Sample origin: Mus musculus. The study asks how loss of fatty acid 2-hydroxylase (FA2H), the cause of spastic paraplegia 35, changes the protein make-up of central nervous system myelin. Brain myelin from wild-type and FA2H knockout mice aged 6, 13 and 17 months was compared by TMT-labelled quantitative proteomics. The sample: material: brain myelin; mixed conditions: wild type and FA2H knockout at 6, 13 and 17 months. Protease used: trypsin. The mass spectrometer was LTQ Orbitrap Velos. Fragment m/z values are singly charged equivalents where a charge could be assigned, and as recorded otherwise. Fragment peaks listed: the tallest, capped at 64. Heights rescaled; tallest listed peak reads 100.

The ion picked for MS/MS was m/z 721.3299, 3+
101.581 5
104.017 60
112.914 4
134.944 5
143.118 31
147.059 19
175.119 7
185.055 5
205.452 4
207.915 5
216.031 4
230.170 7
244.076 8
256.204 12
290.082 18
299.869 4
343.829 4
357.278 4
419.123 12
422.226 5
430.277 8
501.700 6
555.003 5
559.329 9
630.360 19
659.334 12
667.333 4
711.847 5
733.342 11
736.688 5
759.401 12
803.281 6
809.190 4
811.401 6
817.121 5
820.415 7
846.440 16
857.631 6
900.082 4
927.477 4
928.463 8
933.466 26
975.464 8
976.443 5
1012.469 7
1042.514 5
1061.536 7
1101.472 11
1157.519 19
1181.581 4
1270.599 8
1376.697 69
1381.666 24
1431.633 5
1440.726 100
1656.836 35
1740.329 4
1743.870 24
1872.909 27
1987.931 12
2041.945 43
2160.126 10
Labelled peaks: 1656.836 [y15], 1872.909 [y17], 933.466 [y9], 1743.870 [y16], 147.059 [a1], 630.360 [y6], 290.082 [b2], 846.440 [y8], 759.401 [y7], 1987.931 [y18], 419.123 [b3], 1101.472 [b9], 559.329 [y5], 430.277 [y4], 820.415 [y15-17^2+], 1061.536 [y10], 175.119 [y1], 501.700 [b8^2+]
Match: C(pam)DESPNREVQSSEAEALAR
P(correct): 99%
Runners-up: none close
Molecular formula: C85H140N28O36S
Calculated monoisotopic mass: 2160.9706 Da
Precursor error: -1.2 ppm
Share of listed intensity explained: 33%
From protein: GTP-binding protein Di-Ras2 (Diras2, Q5PR73)
Measured neutral mass: 2160.968 Da
Order not fixed by the main ion series: P5-E8, A16-A18